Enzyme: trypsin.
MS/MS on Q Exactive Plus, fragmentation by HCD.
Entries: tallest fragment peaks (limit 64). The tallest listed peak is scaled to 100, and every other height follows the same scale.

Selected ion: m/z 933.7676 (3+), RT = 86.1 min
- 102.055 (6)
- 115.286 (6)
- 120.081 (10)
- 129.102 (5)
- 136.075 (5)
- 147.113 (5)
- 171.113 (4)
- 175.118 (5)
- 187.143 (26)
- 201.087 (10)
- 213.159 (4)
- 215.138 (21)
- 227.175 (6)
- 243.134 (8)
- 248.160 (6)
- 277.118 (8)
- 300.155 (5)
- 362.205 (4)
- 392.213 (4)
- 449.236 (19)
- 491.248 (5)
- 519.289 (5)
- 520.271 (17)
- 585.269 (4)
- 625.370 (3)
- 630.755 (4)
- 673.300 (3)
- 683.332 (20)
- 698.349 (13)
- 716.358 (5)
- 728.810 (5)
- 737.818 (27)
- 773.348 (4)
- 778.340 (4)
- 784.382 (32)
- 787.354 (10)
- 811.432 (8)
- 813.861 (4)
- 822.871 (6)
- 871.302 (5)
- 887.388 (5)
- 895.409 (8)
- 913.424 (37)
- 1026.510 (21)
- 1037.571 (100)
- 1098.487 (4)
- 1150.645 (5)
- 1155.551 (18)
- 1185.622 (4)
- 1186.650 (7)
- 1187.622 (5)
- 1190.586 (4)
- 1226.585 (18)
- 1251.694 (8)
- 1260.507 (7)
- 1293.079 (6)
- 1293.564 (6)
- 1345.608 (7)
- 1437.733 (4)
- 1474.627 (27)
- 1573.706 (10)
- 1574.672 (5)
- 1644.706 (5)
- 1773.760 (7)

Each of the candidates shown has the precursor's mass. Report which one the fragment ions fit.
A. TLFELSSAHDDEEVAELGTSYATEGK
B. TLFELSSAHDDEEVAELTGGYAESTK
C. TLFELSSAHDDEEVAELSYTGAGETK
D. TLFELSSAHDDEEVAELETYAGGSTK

Best fit: D

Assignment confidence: confident
Fragment matches:
imm. E: 102.06
imm. F: 120.08
y1-H2O: 129.10
imm. Y: 136.08
y1: 147.11
VA internal: 171.11
a2: 187.14
AE internal: 201.09
b2: 215.14
EL internal: 243.13
y2: 248.16
FE internal: 277.12
EVA internal: 300.16
b3: 362.21
y4: 392.21
y5: 449.24
b4: 491.25
y6: 520.27
b12^2+: 673.30
y7: 683.33
b13-H2O^2+: 728.81
b13^2+: 737.82
b14-H2O^2+: 778.34
y8: 784.38
b14^2+: 787.35
b15-H2O^2+: 813.86
b15^2+: 822.87
b16^2+: 887.39
y9-H2O: 895.41
y9: 913.42
y10: 1026.51
y21^2+: 1098.49
y11: 1155.55
y12: 1226.59
y24^2+: 1293.08
b13: 1474.63
b14: 1573.71
b16: 1773.76